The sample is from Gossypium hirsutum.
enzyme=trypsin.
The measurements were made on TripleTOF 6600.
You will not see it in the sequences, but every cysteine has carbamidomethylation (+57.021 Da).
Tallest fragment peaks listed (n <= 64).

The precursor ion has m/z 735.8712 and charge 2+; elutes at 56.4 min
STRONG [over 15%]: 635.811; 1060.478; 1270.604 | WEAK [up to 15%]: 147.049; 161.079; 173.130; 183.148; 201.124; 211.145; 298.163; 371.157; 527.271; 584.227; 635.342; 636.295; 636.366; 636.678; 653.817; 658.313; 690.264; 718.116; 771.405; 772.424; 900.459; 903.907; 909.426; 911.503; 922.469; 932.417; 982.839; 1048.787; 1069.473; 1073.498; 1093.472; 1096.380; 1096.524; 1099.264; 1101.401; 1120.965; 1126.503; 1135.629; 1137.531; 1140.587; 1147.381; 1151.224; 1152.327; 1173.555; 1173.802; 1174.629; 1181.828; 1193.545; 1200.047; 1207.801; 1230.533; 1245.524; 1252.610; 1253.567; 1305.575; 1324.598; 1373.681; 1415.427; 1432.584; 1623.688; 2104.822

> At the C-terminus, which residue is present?
Lysine (K)

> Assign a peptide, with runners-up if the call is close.
SIPICEISYNFK (confidence 99%)

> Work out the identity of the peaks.
  173.13 a2
  183.15 internal IP-CO
  201.12 b2
  211.15 internal IP
  635.81 y10^2+
  658.31 y5
  771.41 y6
  900.46 b8
  1060.48 y8
  1173.56 y9
  1252.61 y10-H2O
  1253.57 y10-NH3
  1270.60 y10
  1324.60 b11